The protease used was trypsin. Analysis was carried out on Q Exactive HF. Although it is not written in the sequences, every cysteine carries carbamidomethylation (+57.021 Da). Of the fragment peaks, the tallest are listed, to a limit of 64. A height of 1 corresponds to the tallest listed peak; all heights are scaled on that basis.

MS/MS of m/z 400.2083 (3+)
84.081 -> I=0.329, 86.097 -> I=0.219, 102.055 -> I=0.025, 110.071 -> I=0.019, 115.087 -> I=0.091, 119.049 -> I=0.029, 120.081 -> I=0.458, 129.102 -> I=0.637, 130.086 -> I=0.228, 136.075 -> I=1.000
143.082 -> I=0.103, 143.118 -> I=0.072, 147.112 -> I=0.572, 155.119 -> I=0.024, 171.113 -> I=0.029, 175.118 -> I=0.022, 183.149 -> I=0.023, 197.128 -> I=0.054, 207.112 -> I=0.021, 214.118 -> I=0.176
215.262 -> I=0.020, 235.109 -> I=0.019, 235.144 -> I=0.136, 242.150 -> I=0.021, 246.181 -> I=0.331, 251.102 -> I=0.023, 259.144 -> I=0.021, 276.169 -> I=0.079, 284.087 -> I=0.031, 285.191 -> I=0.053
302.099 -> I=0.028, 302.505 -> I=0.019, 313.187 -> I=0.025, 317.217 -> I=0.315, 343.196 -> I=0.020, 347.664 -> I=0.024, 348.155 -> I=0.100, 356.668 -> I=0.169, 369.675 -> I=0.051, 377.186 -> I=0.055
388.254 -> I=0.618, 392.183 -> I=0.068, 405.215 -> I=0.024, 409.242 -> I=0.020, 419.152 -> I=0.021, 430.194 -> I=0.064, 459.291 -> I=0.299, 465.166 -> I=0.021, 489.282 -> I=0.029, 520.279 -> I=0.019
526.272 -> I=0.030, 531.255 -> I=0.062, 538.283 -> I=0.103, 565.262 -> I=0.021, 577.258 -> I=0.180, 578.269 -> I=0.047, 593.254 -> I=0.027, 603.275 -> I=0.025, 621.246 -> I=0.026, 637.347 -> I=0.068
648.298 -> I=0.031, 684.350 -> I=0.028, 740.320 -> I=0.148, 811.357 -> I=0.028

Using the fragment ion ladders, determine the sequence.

Neutral mass 1197.603 Da (precursor m/z 400.2083, 3+).

y series, C-terminal end first, starting from the mass of water plus a proton (19.018):
y1 147.112: +128.094 = K
y2 246.181: +99.069 = V
y3 317.217: +71.036 = A
y4 388.254: +71.037 = A
y5 459.291: +71.037 = A
From the final y ion to the full peptide (MH+): 739.32 = an open gap

The b ladder begins at 1.007 (a proton) and is read from the N-terminus:
b2 276.169: +275.162 = a gap consistent with F + K
b3 405.215: +129.046 = E
b5 577.258: +172.043 = a gap consistent with D + G
b6 740.320: +163.062 = Y
b7 811.357: +71.037 = A

Together the steps give <gap 275.162>E<gap 172.043>YAAAVK, with each open stretch written as its mass.

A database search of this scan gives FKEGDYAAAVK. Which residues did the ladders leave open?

FK weighs 275.163, for the gap of 275.162.
GD weighs 172.048, for the gap of 172.043.
Calculated mass 1197.603 Da; observed 1197.603 Da.

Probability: 99%
Labelled peaks: 84.081 (imm. K-NH3) | 102.055 (imm. E) | 115.087 (internal-AA-CO) | 120.081 (imm. F) | 129.102 (y1-H2O+) | 130.086 (y1-NH3+) | 136.075 (imm. Y) | 143.082 (internal-AA) | 143.118 (internal-AV-CO) | 147.112 (y1+) | 171.113 (internal-AV) | 207.112 (internal-YA-CO) | 214.118 (internal-AAA) | 235.109 (internal-YA) | 242.150 (internal-AAV) | 246.181 (y2+) | 259.144 (b2-NH3+) | 276.169 (b2+) | 284.087 (internal-EGD-H2O) | 302.099 (internal-EGD) | 313.187 (internal-AAAV) | 317.217 (y3+) | 388.254 (y4+) | 405.215 (b3+) | 430.194 (internal-KEGD) | 459.291 (y5+) | 526.272 (y10++) | 577.258 (b5+) | 740.320 (b6+) | 811.357 (b7+)